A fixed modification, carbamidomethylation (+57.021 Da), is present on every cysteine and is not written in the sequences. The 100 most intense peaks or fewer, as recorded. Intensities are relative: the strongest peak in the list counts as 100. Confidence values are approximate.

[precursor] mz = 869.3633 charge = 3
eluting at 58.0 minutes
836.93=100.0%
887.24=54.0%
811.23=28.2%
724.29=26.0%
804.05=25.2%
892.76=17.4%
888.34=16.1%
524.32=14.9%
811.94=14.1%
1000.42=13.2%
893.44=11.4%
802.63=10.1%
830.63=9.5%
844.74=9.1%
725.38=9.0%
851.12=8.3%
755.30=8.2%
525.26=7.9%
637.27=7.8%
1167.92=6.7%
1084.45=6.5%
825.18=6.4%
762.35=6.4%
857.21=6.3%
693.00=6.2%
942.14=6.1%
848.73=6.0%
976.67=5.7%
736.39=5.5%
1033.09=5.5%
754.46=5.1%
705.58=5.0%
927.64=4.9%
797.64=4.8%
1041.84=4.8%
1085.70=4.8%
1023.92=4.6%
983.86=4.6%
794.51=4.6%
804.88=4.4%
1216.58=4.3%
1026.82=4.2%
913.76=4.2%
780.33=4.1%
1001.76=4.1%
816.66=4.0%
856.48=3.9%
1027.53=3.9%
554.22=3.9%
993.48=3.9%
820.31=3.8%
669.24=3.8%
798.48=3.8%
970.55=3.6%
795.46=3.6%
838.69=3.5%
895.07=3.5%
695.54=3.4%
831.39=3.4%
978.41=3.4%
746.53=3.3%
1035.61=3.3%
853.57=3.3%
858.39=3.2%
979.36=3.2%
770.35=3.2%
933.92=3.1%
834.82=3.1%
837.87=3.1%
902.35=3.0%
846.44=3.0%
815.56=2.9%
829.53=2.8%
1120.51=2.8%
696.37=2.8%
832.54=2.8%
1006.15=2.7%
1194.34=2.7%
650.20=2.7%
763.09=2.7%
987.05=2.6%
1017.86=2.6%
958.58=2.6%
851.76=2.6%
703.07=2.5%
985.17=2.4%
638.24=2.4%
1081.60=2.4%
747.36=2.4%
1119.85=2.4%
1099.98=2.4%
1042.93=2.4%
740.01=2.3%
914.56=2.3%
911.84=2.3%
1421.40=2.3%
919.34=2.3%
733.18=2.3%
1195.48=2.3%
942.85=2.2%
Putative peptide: AES(ph)ADS(ph)LGSEDRDLLYSIDAYR, probability 95%
Modified residues: phosphorylation on S3 and phosphorylation on S6
Monoisotopic mass: 2605.0622 Da
Intensity explained: 46%
Protein: Anillin (Anln, Q8K298)
Protein positions: 651-672
Protein's organism: Mus musculus
Neutral mass: 2605.068 Da
Order taken from the database: A1-E2, S3-A4, D5-L14, L15-Y16, D19-R22
Marked peaks:
- y4, 524.32
- y5, 637.27
- y5 isotope, 638.24
- b6-18, 703.07
- y6, 724.29
- y6 isotope, 725.38
- y20(3+), 802.63
- b14(2+), 804.05
- b15-98(2+), 811.23
- p-98(3+), 836.93
- y7 or y15(2+), 887.24
- b16-98(2+), 892.76
- y8, 1000.42
- y18(2+), 1084.45

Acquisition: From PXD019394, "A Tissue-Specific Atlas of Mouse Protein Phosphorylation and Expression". Sample source (organism): Mus musculus. Recorded for this sample: run type: fraction series; material: testis; extract: phosphopeptides, SCX-IMAC enrichment; fraction: 4. The sample was digested using trypsin. Instrument and fragmentation method: LTQ Orbitrap, CID. Expect fragment mass errors of up to 0.5 m/z.